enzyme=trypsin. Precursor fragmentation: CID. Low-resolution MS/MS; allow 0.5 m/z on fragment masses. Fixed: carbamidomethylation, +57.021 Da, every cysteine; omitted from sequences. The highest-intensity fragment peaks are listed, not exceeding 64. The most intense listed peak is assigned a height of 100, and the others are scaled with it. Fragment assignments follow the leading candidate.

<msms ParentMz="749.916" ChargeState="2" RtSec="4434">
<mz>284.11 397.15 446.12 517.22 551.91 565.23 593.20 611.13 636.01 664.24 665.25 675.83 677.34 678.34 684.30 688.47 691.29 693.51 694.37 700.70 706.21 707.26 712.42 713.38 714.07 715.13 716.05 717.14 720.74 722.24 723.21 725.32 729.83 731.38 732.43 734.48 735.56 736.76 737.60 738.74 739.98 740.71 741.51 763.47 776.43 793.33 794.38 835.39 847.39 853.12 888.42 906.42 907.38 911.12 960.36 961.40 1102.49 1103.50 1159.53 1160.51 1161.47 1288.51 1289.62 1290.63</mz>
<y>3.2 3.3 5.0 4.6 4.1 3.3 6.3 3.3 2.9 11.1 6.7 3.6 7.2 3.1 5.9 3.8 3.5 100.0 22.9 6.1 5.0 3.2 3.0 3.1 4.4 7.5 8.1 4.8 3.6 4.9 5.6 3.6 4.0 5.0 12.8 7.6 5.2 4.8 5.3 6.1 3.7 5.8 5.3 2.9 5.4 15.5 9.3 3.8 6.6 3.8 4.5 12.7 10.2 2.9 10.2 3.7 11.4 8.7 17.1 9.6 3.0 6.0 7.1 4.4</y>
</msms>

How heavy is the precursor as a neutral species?
Using (m/z − 1.00728) × 2, the mass is 1497.817 Da.

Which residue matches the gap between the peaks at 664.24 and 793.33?
Delta = 129.09; match: glutamate (E) (residue mass 129.04).

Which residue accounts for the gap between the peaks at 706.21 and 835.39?
The difference is 129.18, which corresponds to glutamate (E), residue mass 129.04.

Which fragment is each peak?
446.12	y4
517.22	y5
565.23	a6
593.20	b6
664.24	y6
693.51	y13^2
706.21	b7
793.33	y7
794.38	y7 iso1
835.39	b8
888.42	y8-H2O
906.42	y8
1102.49	y10
1103.50	y10 iso1
1159.53	y11
1160.51	y11 iso1
1288.51	y12

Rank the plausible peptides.
IPEGPVLEFASALR (confidence 0.99)

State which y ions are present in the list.
y4, y5, y6, y7, y8, y10, y11, y12 and y13.